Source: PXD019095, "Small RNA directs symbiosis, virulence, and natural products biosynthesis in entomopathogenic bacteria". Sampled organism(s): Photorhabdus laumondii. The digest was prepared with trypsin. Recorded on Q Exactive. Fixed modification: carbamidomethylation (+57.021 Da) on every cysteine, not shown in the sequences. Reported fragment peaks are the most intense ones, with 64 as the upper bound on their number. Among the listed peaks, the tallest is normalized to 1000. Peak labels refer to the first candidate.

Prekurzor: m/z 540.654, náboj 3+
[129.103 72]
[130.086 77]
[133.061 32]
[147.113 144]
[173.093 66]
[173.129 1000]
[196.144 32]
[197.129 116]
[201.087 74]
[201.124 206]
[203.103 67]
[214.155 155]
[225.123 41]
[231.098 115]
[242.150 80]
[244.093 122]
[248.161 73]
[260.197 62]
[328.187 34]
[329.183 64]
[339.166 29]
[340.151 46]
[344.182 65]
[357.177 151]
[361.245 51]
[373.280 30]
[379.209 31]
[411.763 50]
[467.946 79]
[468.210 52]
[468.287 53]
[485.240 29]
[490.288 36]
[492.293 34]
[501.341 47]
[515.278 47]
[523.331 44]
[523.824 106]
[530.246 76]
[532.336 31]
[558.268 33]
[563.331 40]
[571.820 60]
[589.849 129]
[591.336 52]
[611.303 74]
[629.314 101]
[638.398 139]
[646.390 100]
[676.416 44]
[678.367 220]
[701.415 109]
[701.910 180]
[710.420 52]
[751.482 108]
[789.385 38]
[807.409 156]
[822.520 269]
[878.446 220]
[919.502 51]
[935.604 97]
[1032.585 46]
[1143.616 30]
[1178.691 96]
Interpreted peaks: y_1 +K (147.113), y_2 +I (260.197), y_3 +L (373.280), y_4 +Q (501.341), y_5 +H (638.398), y_6 +L (751.482), y_7 +A (822.520), y_7++ (411.763), y_8 +I (935.604), y_9++ +Q (532.336), y_10 +D (1178.691), y_10++ (589.849), y_11++ +I (646.390), y_12++ +Q (710.420), b_2 +SL (201.124), b_3 +Q (329.183), y_1-H2O (129.103), y_1-NH3 (130.086), y_9-NH3++ (523.824), y_12-H2O++ (701.415), y_12-NH3++ (701.910), a_2 (173.129), int. LQ-CO (214.155), int. LQ (242.150), int. DQ (244.093), int. QID (357.177), int. LHQ (379.209), int. QIDQ (485.240), int. LHQL (492.293)
Peptide candidates:
1. SLQIDQIALHQLIK | 0.99
Molecular formula: C73H126N20O21
Calculated mass: 1618.9406 Da
Backbone bonds with an ion: 12 of 13
Source protein: Nucleoid-associated protein plu2870 (plu2870, P60054)
Residues: 2-15
Organism: Photorhabdus laumondii
Measured neutral mass: 1618.940 Da
Probably mixed in: TELVDAIAESTELTK, 3+, precursor 540.62. Ions: b_2 (231.098), y_2 (248.161), b_3 (344.182), y_3 (361.245), y_4 (490.288), y_5 (591.336), b_6 (629.314), y_6 (678.367), y_7 (807.409), y_8 (878.446)